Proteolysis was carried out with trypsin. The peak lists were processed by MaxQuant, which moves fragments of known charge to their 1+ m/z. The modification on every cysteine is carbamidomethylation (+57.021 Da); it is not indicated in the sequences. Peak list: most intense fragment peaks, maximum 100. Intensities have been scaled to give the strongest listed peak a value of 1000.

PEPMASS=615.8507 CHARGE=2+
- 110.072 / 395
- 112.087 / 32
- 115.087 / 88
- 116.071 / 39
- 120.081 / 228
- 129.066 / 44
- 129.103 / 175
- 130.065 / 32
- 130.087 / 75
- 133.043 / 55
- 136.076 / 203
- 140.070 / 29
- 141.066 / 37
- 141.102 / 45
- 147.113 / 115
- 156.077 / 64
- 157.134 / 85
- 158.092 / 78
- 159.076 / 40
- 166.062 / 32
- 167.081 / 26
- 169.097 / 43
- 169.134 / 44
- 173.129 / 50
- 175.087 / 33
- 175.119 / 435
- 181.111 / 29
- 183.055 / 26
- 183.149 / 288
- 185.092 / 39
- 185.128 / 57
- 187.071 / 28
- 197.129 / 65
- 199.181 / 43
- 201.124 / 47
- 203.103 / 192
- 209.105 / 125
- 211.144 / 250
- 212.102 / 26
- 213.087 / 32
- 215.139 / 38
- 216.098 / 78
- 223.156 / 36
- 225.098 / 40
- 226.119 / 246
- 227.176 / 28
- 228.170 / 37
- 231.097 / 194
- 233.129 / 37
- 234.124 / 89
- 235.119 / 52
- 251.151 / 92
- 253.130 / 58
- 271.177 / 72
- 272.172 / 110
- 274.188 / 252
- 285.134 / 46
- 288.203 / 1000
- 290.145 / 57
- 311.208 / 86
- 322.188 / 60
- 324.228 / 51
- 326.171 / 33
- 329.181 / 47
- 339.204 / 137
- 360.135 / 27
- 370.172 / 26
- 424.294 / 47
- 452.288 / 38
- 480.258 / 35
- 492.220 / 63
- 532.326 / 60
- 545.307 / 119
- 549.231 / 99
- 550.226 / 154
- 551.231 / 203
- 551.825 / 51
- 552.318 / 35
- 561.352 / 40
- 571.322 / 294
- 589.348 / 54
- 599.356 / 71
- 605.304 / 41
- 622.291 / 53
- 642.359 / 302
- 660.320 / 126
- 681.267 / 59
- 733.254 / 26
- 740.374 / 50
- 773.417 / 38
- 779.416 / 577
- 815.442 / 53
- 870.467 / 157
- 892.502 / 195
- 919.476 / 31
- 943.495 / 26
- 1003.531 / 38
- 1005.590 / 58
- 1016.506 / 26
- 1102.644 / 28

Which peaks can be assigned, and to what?
y1+ +R 175.119 | y2+ +L 288.203 | y5+ +PAD 571.322 | y6+ +A 642.359 | y7+ +H 779.416 | y8+ +L 892.502 | y9+ +L 1005.590 | y10+ +P 1102.644 | y10++ 551.825 | b2+ +GA 129.066 | b3+ +P 226.119 | b4+ +L 339.204 | b5+ +L 452.288 | b6+ +H 589.348 | b10+ 943.495 | y1-NH3+ 158.092 | y2-NH3+ 271.177 | a4+ 311.208 | a5+ 424.294 | a6+ 561.352 | int(AP-CO) 141.102 | int(AD-CO) 159.076 | int(AP) 169.097 | int(HA-CO) 181.111 | int(PL-CO) 183.149 | int(AD) 187.071 | int(LL-CO) 199.181 | int(HA) 209.105 | int(PL) 211.144 | int(LH-CO) 223.156 | int(LL) 227.176 | int(LH) 251.151 | int(LHA) 322.188 | int(PLL) 324.228 | int(PLLHA) 532.326 | Imm-H 110.072 | Imm-R-NH3 112.087

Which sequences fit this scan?
GAPLLHAPADLR (0.99)

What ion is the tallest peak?
That peak, m/z 288.203, is y2+: the last 2 residues (LR), charge 1+.

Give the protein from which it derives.
LOW QUALITY PROTEIN: intermembrane lipid transfer protein Vps13D (LOC118266791, A0A9R0F3J5, Spodoptera frugiperda), residues 2113 to 2124; the same sequence is also encoded elsewhere (other genes: 1).

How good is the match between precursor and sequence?
The computed m/z is 615.8513; the error is therefore -1.0 ppm.